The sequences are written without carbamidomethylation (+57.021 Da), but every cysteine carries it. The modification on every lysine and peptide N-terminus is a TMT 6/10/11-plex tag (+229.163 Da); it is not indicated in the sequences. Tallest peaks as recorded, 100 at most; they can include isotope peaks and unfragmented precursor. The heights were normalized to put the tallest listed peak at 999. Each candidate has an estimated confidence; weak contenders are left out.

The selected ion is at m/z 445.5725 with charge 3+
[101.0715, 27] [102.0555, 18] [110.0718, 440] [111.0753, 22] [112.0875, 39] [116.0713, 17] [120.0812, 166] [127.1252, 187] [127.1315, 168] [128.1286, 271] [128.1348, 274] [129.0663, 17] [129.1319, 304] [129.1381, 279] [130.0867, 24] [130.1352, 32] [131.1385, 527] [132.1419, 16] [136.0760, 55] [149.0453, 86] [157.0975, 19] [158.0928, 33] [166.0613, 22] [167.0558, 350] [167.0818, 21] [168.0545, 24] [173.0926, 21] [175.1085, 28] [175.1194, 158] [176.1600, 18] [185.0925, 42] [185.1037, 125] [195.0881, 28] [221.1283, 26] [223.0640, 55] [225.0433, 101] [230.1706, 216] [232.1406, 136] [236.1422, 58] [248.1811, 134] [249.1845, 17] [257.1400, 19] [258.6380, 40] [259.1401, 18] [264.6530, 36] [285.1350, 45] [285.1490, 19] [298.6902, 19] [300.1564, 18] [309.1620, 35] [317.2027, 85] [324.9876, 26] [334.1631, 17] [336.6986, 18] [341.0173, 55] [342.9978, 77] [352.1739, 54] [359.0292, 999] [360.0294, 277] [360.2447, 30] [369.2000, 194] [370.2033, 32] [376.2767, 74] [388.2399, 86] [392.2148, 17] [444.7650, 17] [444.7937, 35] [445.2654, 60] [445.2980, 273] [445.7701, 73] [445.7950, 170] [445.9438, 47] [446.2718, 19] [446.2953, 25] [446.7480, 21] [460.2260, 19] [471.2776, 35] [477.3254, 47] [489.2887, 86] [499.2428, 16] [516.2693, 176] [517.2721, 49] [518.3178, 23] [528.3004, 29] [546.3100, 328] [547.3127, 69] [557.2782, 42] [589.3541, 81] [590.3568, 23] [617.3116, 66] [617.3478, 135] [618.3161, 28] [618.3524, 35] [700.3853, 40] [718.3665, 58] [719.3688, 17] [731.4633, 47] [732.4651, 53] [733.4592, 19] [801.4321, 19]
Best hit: SATGATTFHGR, probability 0.99
Molecular formula: C54[13C]4H92N17[15N]O18
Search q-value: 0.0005
Protein match: Small ribosomal subunit protein uS2 (RPSA2, A0A669B6R5)
Location: 92-102
Species: Oreochromis niloticus
Cleavage: one end was not made by the enzyme
Stretches of unproven order: none
Annotated peaks:
  131.1385 tag reporter
  110.0718 immonium H
  546.3100 b4
  129.1319 tag reporter
  129.1381 tag reporter
  128.1348 tag reporter
  128.1286 tag reporter
  230.1706 whole tag
  369.2000 y3
  127.1252 tag reporter
  516.2693 y4
  127.1315 tag reporter
  120.0812 immonium F
  175.1194 y1
  232.1406 y2
  617.3478 b5
  185.1037 y3++
  388.2399 b2
  489.2887 b3
  317.2027 b1
  589.3541 a5
  547.3127 b4 M+1
  617.3116 y5
  718.3665 y6
  352.1739 y3-NH3
  517.2721 y4 M+1
  285.1350 int FH
  700.3853 b6-H2O
  258.6380 y4++
  112.0875 immonium R-NH3
  309.1620 y5++
  618.3524 b5 M+1
  471.2776 b3-H2O
  158.0928 y1-NH3
  130.1352 tag reporter
  370.2033 y3 M+1
  360.2447 a2
  528.3004 b4-H2O
  195.0881 int HG
  618.3161 y5 M+1
  101.0715 int GA-CO
  518.3178 a4
  590.3568 a5 M+1
  111.0753 immonium H M+1
  173.0926 int AT
  801.4321 b7-H2O
  257.1400 int FH-CO
  300.1564 y5-H2O++
  259.1401 y4++ M+1
  129.0663 int GA
  719.3688 y6 M+1
  499.2428 y4-NH3
  132.1419 tag reporter M+1

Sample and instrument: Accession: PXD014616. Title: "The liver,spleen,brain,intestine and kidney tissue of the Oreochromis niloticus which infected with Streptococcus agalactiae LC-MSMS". Sample source (organism): Oreochromis niloticus niloticus. Experimental condition: fraction: 5. Cleaved with trypsin. Mass spectrometer Q Exactive, fragmentation HCD.